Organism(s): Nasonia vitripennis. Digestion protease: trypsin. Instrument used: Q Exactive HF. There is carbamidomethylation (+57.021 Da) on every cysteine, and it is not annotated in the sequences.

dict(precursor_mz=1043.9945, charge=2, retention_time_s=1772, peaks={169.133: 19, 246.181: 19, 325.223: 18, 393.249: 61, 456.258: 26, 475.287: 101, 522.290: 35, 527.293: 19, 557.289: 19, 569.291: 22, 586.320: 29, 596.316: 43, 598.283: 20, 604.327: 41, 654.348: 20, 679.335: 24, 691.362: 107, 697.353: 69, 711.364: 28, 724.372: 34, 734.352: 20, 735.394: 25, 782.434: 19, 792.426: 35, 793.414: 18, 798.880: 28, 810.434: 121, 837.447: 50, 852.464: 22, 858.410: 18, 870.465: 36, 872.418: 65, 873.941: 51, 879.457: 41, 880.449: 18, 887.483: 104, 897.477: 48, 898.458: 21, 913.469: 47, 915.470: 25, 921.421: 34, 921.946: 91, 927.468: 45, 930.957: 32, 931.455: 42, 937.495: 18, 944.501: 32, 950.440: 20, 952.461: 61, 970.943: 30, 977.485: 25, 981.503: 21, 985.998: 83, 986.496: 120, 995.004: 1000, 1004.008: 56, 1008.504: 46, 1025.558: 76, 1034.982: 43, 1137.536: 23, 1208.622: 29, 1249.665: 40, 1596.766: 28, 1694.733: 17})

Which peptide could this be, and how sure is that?
IEGRAS[Phospho]QKESGENVEFVK
Confidence in the match: very high, 99%
Not ruled out: none found

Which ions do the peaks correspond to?
246.181 (y2), 393.249 (y3), 522.290 (y4), 735.394 (y6), 1008.504 (y9), 1137.536 (y10), 697.353 (y12 2+), 456.258 (b4), 527.293 (b5), 950.440 (b8), 1694.733 (b15), 921.421 (b16 2+), 970.943 (b17 2+), 604.327 (y5-NH3), 873.941 (y16-H3PO4 2+), 596.316 (b6-H3PO4), 724.372 (b7-H3PO4), 852.464 (b8-H3PO4), 981.503 (b9-H3PO4), 734.352 (b14-H3PO4 2+), 1596.766 (b15-H3PO4), 798.880 (b15-H3PO4 2+), 872.418 (b16-H3PO4 2+), 921.946 (b17-H3PO4 2+), 995.004 (precursor-H3PO4 2+), 1034.982 (precursor-H2O 2+)

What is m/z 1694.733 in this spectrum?
m/z: 1694.733 | Ion: b15 | Description: the first 15 residues (IEGRASQKESGENVE), charge 1+

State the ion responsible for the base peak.
At m/z 995.004: precursor-H3PO4 2+, corresponding to the whole peptide after loss of phosphoric acid.